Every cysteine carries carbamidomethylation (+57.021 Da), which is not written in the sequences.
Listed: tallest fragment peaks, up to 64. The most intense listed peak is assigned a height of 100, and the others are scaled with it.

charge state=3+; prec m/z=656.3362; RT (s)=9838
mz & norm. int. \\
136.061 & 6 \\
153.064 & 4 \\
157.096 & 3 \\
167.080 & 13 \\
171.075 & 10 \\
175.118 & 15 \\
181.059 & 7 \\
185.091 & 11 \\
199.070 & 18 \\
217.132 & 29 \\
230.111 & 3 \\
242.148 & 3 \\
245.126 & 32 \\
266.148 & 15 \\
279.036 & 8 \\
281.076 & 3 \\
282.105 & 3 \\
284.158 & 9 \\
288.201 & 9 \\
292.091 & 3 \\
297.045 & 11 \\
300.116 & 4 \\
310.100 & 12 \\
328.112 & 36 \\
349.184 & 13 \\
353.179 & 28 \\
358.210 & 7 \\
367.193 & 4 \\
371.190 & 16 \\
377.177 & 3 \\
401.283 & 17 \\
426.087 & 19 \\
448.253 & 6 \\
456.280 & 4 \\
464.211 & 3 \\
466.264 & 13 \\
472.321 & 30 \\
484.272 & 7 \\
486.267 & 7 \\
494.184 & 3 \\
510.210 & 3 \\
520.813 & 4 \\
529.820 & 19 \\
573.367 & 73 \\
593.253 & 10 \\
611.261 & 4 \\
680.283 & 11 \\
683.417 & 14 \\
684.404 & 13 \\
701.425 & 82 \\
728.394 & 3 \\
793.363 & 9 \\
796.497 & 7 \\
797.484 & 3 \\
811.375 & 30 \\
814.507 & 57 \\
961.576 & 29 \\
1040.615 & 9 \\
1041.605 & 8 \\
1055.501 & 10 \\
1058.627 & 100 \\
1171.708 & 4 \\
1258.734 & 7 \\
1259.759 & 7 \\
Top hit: S(ph)EEPSVSIPFLQTALLR
Posterior probability: 0.50
Lower-ranked matches: S(ph)EEPSVSLPFLQTALLR - 0.50
The I/L forms fit the peaks equally well.
Observed mass: 1965.987 Da
Fragment assignments for the leading candidate:
m/z 1058.627: y9
m/z 701.425: y6
m/z 573.367: y5
m/z 814.507: y7
m/z 328.112: b3-H3PO4
m/z 245.126: int(PF)
m/z 811.375: b8-H3PO4
m/z 472.321: y4
m/z 961.576: y8
m/z 217.132: int(PF-CO)
m/z 529.820: y9^2
m/z 426.087: b3
m/z 199.070: b2-H3PO4
m/z 401.283: y3
m/z 371.190: int(PSVS)
m/z 175.118: y1
m/z 266.148: int(PSV-H2O)
m/z 683.417: y6-H2O
m/z 684.404: y6-NH3
m/z 167.080: int(PS-H2O)
m/z 297.045: b2
m/z 185.091: int(PS)
m/z 1055.501: b10-H3PO4
m/z 1040.615: y9-H2O
m/z 284.158: int(PSV)
m/z 288.201: y2
m/z 1041.605: y9-NH3
m/z 279.036: b2-H2O
m/z 796.497: y7-H2O
m/z 358.210: int(IPF)
m/z 486.267: int(PFLQ)
m/z 1258.734: y11
m/z 484.272: int(PSVSI)
m/z 611.261: b6-H3PO4
m/z 520.813: y9-H2O^2
m/z 1171.708: y10
m/z 242.148: int(LQ)
m/z 797.484: y7-NH3
m/z 230.111: int(QT)
m/z 157.096: int(PS-CO)

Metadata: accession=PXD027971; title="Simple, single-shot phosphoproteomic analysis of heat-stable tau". Species listed for the study: Macaca mulatta and Rattus norvegicus. Protein digestion was performed with trypsin. Measurements were performed with Q Exactive as the instrument.